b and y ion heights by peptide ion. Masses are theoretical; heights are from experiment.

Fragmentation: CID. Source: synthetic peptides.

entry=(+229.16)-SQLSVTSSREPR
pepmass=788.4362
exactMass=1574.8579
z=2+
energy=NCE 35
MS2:
272.172 <43> y2,
317.202 <3> b1,
401.214 <3> y3,
416.717 <2> y7^2,
445.261 <8> b2,
557.315 <2> y4,
558.345 <8> b3,
566.309 <1> y10^2,
588.333 <13> b9^2,
630.339 <4> y11^2,
644.347 <4> y5,
645.377 <6> b4,
652.854 <11> b10^2,
701.380 <18> b11^2,
731.379 <5> y6,
744.445 <30> b5,
832.427 <6> y7,
845.493 <5> b6,
931.496 <2> y8,
932.525 <4> b7,
1018.528 <5> y9,
1019.557 <4> b8,
1131.612 <3> y10,
1175.658 <9> b9,
1259.670 <2> y11,
1304.701 <100> b10,
1401.754 <6> b11

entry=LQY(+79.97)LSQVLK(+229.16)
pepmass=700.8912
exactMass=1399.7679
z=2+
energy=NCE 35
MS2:
242.150 <3> b2,
358.747 <2> y4^2,
376.276 <60> y1,
402.263 <1> y5^2,
458.805 <1> y6^2,
485.180 <20> b3,
489.360 <100> y2,
580.320 <2> y7^2,
588.428 <31> y3,
598.264 <23> b4,
644.349 <6> y8^2,
685.296 <17> b5,
716.487 <16> y4,
803.519 <36> y5,
813.354 <13> b6,
912.423 <50> b7,
916.603 <17> y6,
1025.507 <27> b8,
1159.633 <17> y7

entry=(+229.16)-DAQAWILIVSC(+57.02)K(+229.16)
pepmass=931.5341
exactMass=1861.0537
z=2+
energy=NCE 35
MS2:
345.197 <11> b1,
376.276 <16> y1,
416.234 <11> b2,
536.306 <11> y2,
544.293 <26> b3,
615.330 <32> b4,
623.338 <37> y3,
624.373 <5> y8^2,
722.407 <42> y4,
723.921 <11> y10^2,
801.409 <74> b5,
835.491 <37> y5,
914.493 <100> b6,
948.575 <42> y6,
1027.577 <42> b7,
1061.659 <32> y7,
1140.661 <26> b8,
1239.730 <16> b9,
1247.738 <26> y8,
1318.775 <16> y9,
1446.834 <5> y10,
1517.871 <5> y11

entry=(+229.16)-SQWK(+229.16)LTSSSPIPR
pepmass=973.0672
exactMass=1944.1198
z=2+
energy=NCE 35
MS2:
317.202 <5> b1,
445.261 <15> b2,
482.309 <24> y4,
569.341 <20> y5,
601.869 <10> b6^2,
631.340 <20> b3,
645.385 <17> b7^2,
656.373 <17> y6,
657.901 <15> y10^2,
688.901 <15> b8^2,
732.417 <61> b9^2,
743.405 <44> y7,
750.940 <32> y11^2,
780.943 <15> b10^2,
814.970 <29> y12^2,
837.485 <100> b11^2,
844.452 <59> y8,
886.011 <34> b12^2,
957.536 <85> y9,
988.598 <41> b4,
1101.682 <29> b5,
1202.730 <24> b6,
1289.762 <15> b7,
1314.794 <32> y10,
1376.794 <10> b8,
1463.826 <22> b9,
1500.874 <22> y11,
1628.932 <12> y12,
1673.963 <29> b11,
1771.015 <12> b12

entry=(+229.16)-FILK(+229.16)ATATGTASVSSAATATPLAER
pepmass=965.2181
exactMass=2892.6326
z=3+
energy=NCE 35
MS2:
343.695 <6> y6^2,
375.199 <3> y3,
377.239 <3> b1,
429.738 <3> y8^2,
488.283 <3> y4,
490.323 <13> b2,
544.291 <3> y11^2,
566.878 <6> b6^2,
585.336 <35> y5,
602.397 <10> b7^2,
603.407 <6> b3,
652.921 <6> b8^2,
680.857 <10> y14^2,
681.431 <13> b9^2,
686.383 <35> y6,
716.376 <6> y15^2,
731.955 <19> b10^2,
757.420 <29> y7,
767.474 <32> b11^2,
795.410 <13> y17^2,
810.990 <42> b12^2,
845.934 <6> y18^2,
858.468 <39> y8,
860.524 <35> b13^2,
904.040 <48> b14^2,
929.505 <100> y9,
931.976 <48> y20^2,
947.556 <35> b15^2,
983.075 <23> b16^2,
1000.542 <19> y10,
1018.593 <32> b17^2,
1031.702 <6> b5,
1069.117 <45> b18^2,
1087.574 <16> y11,
1104.636 <42> b19^2,
1132.749 <6> b6,
1146.124 <13> y22^2,
1155.159 <45> b20^2,
1174.606 <35> y12,
1202.666 <10> y23^2,
1203.786 <6> b7,
1259.208 <16> y24^2,
1260.228 <19> b22^2,
1273.675 <6> y13,
1295.746 <3> b23^2,
1360.268 <13> b24^2,
1360.707 <29> y14,
1361.856 <10> b9,
1431.744 <6> y15,
1533.940 <3> b11,
1589.813 <6> y17

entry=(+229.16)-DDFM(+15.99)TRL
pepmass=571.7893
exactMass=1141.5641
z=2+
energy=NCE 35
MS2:
345.197 <27> b1,
460.224 <100> b2,
506.242 <55> b6^2,
607.292 <9> b3,
683.354 <55> y5,
754.328 <18> b4,
798.381 <9> y6

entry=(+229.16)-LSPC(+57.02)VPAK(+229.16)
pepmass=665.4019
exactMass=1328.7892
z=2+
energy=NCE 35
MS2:
343.254 <34> b1,
376.276 <22> y1,
402.236 <12> y5^2,
430.286 <55> b2,
447.313 <4> y2,
527.339 <1> b3,
544.366 <100> y3,
643.434 <10> y4,
687.370 <15> b4,
786.438 <35> b5,
803.465 <6> y5,
883.491 <1> b6,
900.517 <76> y6,
954.528 <6> b7,
987.549 <40> y7

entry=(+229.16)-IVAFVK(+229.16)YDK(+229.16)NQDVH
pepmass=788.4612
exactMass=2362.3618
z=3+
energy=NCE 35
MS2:
343.254 <8> b1,
442.323 <8> b2,
513.360 <8> b3,
558.881 <17> b6^2,
640.413 <8> b7^2,
660.428 <8> b4,
697.926 <87> b8^2,
759.497 <8> b5,
876.555 <8> b9^2,
926.012 <4> y11^2,
933.576 <12> b10^2,
961.530 <12> y12^2,
969.531 <38> y6,
997.606 <8> b11^2,
1011.065 <29> y13^2,
1055.119 <100> b12^2,
1104.653 <71> b13^2,
1394.845 <8> b8

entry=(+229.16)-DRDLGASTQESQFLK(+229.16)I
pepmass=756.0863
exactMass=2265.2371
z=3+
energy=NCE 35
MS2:
308.666 <26> b3^2,
345.197 <12> b1,
429.238 <7> b6^2,
472.754 <7> b7^2,
489.360 <67> y2,
501.298 <7> b2,
523.277 <7> b8^2,
587.307 <43> b9^2,
602.444 <74> y3,
616.325 <21> b3,
651.828 <79> b10^2,
695.344 <40> b11^2,
705.396 <2> y10^2,
729.409 <7> b4,
749.512 <24> y4,
759.373 <40> b12^2,
769.425 <7> y12^2,
786.431 <2> b5,
825.967 <7> y13^2,
832.908 <100> b13^2,
857.468 <10> b6,
877.571 <24> y5,
889.450 <60> b14^2,
944.500 <7> b7,
961.531 <24> y15^2,
964.603 <52> y6,
1045.548 <12> b8,
1093.646 <17> y7,
1173.606 <10> b9,
1221.704 <5> y8,
1302.649 <10> b10,
1389.681 <2> b11,
1650.926 <7> y13

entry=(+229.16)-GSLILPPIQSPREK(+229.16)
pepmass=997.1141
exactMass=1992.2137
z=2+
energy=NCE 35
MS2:
374.224 <4> b2,
376.276 <2> y1,
487.308 <18> b3,
600.392 <42> b4,
640.880 <6> y9^2,
697.422 <1> y10^2,
713.476 <53> b5,
758.472 <3> y4,
809.480 <4> b13^2,
810.529 <3> b6,
845.504 <6> y5,
854.022 <2> y13^2,
973.563 <5> y6,
1148.724 <2> b9,
1183.700 <6> y8,
1235.756 <2> b10,
1280.752 <100> y9,
1393.836 <19> y10,
1506.921 <6> y11,
1617.953 <2> b13,
1620.005 <2> y12

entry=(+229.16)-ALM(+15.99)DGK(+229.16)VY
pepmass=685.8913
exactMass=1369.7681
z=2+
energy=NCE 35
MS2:
301.207 <14> b1,
414.291 <12> b2,
545.820 <26> b6^2,
561.327 <4> b3,
595.354 <67> b7^2,
638.407 <2> y3,
676.354 <70> b4,
695.429 <100> y4,
810.456 <8> y5,
957.491 <6> y6,
1070.575 <7> y7

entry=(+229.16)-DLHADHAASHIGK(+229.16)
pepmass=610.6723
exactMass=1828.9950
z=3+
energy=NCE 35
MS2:
342.224 <9> y4^2,
345.197 <9> b1,
376.276 <12> y1,
385.740 <8> y5^2,
391.206 <2> b5^2,
421.258 <5> y6^2,
433.297 <100> y2,
456.777 <14> y7^2,
458.281 <6> b2,
459.735 <15> b6^2,
495.254 <49> b7^2,
525.306 <82> y8^2,
530.772 <44> b8^2,
546.381 <53> y3,
574.288 <24> b9^2,
582.820 <15> y9^2,
595.340 <22> b3,
618.338 <3> y10^2,
642.818 <45> b10^2,
666.377 <8> b4,
683.440 <24> y4,
686.868 <13> y11^2,
699.360 <72> b11^2,
727.871 <10> b12^2,
743.410 <10> y12^2,
770.472 <22> y5,
781.404 <45> b5,
841.509 <14> y6,
912.546 <4> y7,
918.463 <6> b6,
989.500 <6> b7,
1060.537 <5> b8,
1147.569 <1> b9

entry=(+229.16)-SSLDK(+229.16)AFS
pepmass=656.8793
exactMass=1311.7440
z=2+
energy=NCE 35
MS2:
317.202 <6> b1,
404.234 <7> b2,
495.305 <30> b5^2,
517.318 <24> b3,
530.824 <67> b6^2,
604.358 <100> b7^2,
632.345 <100> b4,
681.413 <80> y4,
796.440 <10> y5,
909.524 <6> y6,
996.556 <12> y7

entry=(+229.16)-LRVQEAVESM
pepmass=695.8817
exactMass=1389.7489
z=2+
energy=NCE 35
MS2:
237.090 <3> y2,
343.254 <3> b1,
366.133 <1> y3,
428.266 <12> b5^2,
463.785 <14> b6^2,
499.355 <10> b2,
513.319 <29> b7^2,
577.840 <100> b8^2,
598.424 <4> b3,
621.356 <51> b9^2,
665.281 <3> y6,
726.482 <3> b4,
855.525 <5> b5,
926.562 <9> b6,
1025.630 <19> b7,
1048.509 <4> y9,
1154.673 <12> b8,
1241.705 <1> b9